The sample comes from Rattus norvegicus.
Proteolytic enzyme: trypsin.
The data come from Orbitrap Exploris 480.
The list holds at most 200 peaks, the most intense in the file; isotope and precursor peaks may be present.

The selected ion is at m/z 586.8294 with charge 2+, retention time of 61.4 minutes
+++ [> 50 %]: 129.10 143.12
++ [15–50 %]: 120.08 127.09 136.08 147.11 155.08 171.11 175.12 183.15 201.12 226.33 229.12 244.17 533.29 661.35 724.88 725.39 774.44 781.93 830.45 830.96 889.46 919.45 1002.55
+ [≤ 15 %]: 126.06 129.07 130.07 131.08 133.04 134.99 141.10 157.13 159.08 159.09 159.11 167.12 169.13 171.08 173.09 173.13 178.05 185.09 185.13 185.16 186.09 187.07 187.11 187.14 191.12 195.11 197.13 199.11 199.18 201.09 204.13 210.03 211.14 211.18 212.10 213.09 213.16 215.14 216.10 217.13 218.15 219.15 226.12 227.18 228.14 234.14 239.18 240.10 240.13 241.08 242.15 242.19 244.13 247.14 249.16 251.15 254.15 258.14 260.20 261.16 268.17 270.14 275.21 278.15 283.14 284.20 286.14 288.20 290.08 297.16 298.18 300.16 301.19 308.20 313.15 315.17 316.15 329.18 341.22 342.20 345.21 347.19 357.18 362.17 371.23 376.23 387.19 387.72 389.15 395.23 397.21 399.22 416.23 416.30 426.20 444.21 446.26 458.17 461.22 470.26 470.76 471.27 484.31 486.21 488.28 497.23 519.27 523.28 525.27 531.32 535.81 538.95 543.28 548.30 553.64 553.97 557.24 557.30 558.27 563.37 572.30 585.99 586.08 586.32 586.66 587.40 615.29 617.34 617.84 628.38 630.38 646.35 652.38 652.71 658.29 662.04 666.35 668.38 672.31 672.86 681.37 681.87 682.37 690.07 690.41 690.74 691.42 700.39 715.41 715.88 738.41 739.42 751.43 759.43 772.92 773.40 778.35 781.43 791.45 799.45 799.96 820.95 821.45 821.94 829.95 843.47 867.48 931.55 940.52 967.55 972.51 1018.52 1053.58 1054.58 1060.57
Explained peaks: 129.10 is y1-H2O | 143.12 is a2 | 147.11 is y1 | 171.11 is b2 | 201.12 is y2-NH3 | 218.15 is y2 | 258.14 is y5-H2O++ | 284.20 is b3 | 297.16 is QSV-H2O internal | 300.16 is VEA internal | 315.17 is QSV internal | 316.15 is SVE internal | 329.18 is y3-H2O | 342.20 is ILD internal | 347.19 is y3 | 357.18 is DIQ internal | 371.23 is a4 | 387.19 is SVEA internal | 387.72 is y7++ | 399.22 is b4 | 444.21 is DIQS internal | 446.26 is y4 | 470.26 is LDIQ internal | 533.29 is y5 | 661.35 is y6 | 774.44 is y7 | 889.46 is y8 | 1002.55 is y9
Call: GILDIQSVEAK
Match probability: 99%
Formula: C51H89N13O18
Precursor mass error: -0.5 ppm
Explained intensity: 32%
Backbone bonds with an ion: 9 of 10
Species: Rattus norvegicus
Measured neutral mass: 1171.644 Da
Order not fixed by the main ion series: G1-I2